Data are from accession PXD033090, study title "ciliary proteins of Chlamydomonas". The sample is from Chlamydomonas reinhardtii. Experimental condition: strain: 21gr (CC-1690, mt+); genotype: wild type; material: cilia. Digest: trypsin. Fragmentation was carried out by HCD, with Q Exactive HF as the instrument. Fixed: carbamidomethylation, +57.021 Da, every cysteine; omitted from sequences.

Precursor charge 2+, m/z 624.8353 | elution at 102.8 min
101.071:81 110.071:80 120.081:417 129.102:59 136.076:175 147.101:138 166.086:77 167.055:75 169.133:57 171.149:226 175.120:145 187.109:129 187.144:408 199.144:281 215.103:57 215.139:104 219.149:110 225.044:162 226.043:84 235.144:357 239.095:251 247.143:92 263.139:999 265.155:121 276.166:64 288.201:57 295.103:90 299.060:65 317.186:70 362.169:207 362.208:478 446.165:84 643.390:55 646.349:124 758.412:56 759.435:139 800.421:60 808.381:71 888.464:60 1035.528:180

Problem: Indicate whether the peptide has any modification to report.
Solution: Modifications to report: none.

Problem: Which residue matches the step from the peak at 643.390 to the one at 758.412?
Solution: Subtraction gives 115.022, which matches the residue mass of aspartate (D) (115.027).

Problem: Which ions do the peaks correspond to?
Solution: 175.120 y1 +R, 288.201 y2 +L, 643.390 y5 +NQL, 758.412 y6 +D, 215.139 b2 +TL, 362.208 b3 +F, 187.144 a2, 101.071 immonium Q, 120.081 immonium F

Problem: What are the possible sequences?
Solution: TLFEDNQLLR
Certainty: high

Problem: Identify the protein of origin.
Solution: Uncharacterized protein (CHLRE_16g674600v5, A0A2K3CVH4), residues 157 to 166.

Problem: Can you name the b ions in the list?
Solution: b2 and b3.